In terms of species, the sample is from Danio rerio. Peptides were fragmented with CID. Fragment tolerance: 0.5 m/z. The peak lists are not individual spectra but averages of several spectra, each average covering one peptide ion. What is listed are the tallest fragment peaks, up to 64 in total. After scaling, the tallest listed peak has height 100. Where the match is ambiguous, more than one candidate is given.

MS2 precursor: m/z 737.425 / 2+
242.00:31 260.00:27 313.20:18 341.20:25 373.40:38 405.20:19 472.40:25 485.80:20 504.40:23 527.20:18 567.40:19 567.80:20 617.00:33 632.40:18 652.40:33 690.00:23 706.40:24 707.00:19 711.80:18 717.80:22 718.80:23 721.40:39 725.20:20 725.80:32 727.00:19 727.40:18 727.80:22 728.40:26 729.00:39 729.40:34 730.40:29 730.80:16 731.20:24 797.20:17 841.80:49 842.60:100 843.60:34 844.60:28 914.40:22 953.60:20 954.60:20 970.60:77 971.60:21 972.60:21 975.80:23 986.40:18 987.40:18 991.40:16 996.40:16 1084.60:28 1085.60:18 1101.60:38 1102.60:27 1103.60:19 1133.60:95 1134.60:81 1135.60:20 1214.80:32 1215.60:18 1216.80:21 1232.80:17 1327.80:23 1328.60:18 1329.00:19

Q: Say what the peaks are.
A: y(2) +LK (260.00) | y(3) +I (373.40) | y(4) +V (472.40) | y(8) (842.60) | y(9) +Q (970.60) | y(9) 2+ (485.80) | y(10) +Y (1133.60) | y(10) 2+ (567.40) | y(11) +V (1232.80) | y(11) 2+ (617.00) | y(12) 2+ +A (652.40) | b(3) +AVA (242.00) | b(4) +V (341.20) | b(5) +Y (504.40) | b(6) +Q (632.40) | b(11) (1101.60) | b(12) +I (1214.80) | b(13) +L (1327.80) | y(9)-NH3 (953.60) | b(9)-NH3 (914.40) | b(11)-NH3 (1084.60) | a(4) (313.20) | y(8) M+1 (843.60) | y(9) M+1 (971.60) | b(11)-NH3 M+1 (1085.60) | b(11) M+1 (1102.60) | y(10) M+1 (1134.60)

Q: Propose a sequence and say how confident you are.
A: AVAVYQNNAAVILK, 99%

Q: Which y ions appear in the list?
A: y2, y3, y4, y8, y9, y10, y11 and y12.

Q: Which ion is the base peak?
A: Peak m/z 842.60 -> y(8): the last 8 residues (NNAAVILK), charge 1+.

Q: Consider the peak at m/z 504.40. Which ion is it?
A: That peak, m/z 504.40, is b(5): the first 5 residues (AVAVY), charge 1+.

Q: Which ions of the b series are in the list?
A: b3, b4, b5, b6, b11, b12 and b13.